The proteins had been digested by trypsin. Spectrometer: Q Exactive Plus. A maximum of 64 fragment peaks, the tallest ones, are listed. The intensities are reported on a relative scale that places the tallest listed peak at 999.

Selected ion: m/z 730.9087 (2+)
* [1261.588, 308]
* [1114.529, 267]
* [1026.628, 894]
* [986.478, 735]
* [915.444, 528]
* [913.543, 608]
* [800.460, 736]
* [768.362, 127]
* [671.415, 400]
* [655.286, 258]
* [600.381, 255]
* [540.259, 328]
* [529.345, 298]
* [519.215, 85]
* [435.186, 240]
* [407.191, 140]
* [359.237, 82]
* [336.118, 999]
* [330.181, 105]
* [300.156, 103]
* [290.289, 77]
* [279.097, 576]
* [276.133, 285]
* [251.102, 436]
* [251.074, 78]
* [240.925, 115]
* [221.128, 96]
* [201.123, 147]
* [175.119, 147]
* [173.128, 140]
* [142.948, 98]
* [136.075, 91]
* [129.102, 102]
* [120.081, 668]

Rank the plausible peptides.
DYGVLLEAAGIALR (prob. 99%)

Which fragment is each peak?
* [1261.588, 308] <?>
* [1114.529, 267] <?>
* [1026.628, 894] <y10>
* [986.478, 735] <?>
* [915.444, 528] <?>
* [913.543, 608] <y9>
* [800.460, 736] <y8>
* [768.362, 127] <?>
* [671.415, 400] <y7>
* [655.286, 258] <?>
* [600.381, 255] <y6>
* [540.259, 328] <?>
* [529.345, 298] <y5>
* [519.215, 85] <?>
* [435.186, 240] <b4>
* [407.191, 140] <a4>
* [359.237, 82] <y3>
* [336.118, 999] <b3>
* [330.181, 105] <?>
* [300.156, 103] <?>
* [290.289, 77] <?>
* [279.097, 576] <b2>
* [276.133, 285] <?>
* [251.102, 436] <a2>
* [251.074, 78] <?>
* [240.925, 115] <?>
* [221.128, 96] <?>
* [201.123, 147] <?>
* [175.119, 147] <y1>
* [173.128, 140] <?>
* [142.948, 98] <?>
* [136.075, 91] <imm(Y)>
* [129.102, 102] <?>
* [120.081, 668] <?>

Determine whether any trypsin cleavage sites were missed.
Missed cleavages: none.

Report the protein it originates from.
Thioredoxin-dependent peroxide reductase, mitochondrial (prdx3.L, Q4FZP9), residues 167 to 180; number of other genes with the same peptide: 1.